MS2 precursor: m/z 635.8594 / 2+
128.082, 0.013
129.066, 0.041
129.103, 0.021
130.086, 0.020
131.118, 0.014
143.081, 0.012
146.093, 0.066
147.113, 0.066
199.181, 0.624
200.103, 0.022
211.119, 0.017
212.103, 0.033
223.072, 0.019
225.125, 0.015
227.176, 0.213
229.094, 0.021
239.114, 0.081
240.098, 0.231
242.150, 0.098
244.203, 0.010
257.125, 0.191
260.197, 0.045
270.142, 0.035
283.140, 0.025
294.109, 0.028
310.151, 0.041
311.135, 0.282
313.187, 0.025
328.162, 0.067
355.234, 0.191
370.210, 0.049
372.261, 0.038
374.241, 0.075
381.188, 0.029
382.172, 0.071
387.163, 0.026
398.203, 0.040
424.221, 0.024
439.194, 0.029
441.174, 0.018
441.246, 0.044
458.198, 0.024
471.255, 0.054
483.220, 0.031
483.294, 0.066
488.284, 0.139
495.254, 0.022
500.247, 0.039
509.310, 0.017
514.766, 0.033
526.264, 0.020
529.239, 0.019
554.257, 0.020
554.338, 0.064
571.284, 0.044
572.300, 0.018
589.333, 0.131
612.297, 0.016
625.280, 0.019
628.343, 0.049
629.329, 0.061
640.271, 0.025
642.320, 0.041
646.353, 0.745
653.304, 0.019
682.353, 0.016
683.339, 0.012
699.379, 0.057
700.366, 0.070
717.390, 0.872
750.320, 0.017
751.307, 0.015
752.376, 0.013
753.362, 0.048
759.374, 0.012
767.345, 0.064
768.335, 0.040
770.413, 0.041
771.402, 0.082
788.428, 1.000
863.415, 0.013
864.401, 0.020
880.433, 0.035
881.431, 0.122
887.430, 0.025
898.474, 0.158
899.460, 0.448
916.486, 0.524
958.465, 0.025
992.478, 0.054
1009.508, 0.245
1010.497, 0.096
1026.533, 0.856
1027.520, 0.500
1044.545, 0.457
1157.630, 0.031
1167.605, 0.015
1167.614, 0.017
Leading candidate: LIQQAAGTNNLK [near certain, 99%]
PTMs: none
Chemical formula: C54H95N17O18
Matched intensity: 76%
Backbone bonds with an ion: 11 of 11
Residues whose order the peaks leave open: none
Assigned peaks:
ion	m/z
y1+	147.113
y2+	260.197
y3+	374.241
y4+	488.284
y5+	589.333
y6+	646.353
y7+	717.390
y8+	788.428
y9+	916.486
y10+	1044.545
y11+	1157.630
b2+	227.176
b3+	355.234
b4+	483.294
y1-H2O+	129.103
y1-NH3+	130.086
y4-NH3+	471.255
y5-NH3+	572.300
y6-H2O+	628.343
y6-NH3+	629.329
y7-H2O+	699.379
y7-NH3+	700.366
y8-H2O+	770.413
y8-NH3+	771.402
y9-H2O+	898.474
y9-NH3+	899.460
y10-H2O+	1026.533
y10-NH3+	1027.520
a2+	199.181
internal AG	129.066
internal AA	143.081
internal QA	200.103
internal NN	229.094
internal IQ	242.150
internal QQ	257.125
internal QQA	328.162
internal IQQ	370.210
internal GTNN	387.163
internal IQQA	441.246

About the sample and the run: Species in the dataset: Spodoptera frugiperda and Trichoplusia ni. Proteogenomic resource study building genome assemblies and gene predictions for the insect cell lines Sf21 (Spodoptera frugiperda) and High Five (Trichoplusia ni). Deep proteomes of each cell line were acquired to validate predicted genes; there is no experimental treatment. Sample conditions: strain: High Five; material: cells; extract: tryptic peptides, high pH reversed-phase prefractionated; method: MaxQuant Andromeda peak list, HCD FTMS. The digest was prepared with trypsin. The peak lists were processed by MaxQuant, which moves fragments of known charge to their 1+ m/z.